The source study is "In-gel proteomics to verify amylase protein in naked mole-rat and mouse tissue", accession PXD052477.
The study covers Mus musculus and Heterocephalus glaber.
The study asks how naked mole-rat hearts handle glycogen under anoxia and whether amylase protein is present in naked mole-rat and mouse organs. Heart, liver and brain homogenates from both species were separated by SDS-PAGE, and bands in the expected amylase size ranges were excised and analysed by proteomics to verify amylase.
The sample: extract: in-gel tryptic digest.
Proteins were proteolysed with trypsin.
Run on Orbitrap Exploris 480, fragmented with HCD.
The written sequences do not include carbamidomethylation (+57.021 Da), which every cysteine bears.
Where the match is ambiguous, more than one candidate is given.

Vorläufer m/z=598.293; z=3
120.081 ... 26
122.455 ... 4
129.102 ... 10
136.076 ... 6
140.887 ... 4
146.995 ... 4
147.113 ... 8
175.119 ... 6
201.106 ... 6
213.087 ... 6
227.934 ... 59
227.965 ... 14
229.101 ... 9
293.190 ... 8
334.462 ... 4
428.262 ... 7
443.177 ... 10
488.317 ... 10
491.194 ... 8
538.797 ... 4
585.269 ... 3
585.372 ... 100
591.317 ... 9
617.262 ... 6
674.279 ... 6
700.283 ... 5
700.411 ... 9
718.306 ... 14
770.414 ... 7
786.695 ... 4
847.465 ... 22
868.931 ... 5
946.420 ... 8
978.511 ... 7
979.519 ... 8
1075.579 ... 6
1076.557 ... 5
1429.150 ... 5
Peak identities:
immonium F	120.081
y1	175.119
internal PM-CO	201.106
internal PD	213.087
internal PM	229.101
y5 2+	293.190
internal PDET	443.177
y4	488.317
internal PMFD	491.194
y5	585.372
b5	617.262
y6	700.411
b6	718.306
y7	847.465
y8	978.511
y8 isotope	979.519
y9	1075.579
Leading candidate: M(ox)KPDETPMFDPSLLR [99%]
Formula: C78H125N19O25S2 | Calculated monoisotopic mass: 1791.8535 Da | Matched intensity: 59% | Bond coverage: 8 of 14 | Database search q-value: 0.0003 | Order not fixed by the main ion series: M1-E5, S12-L14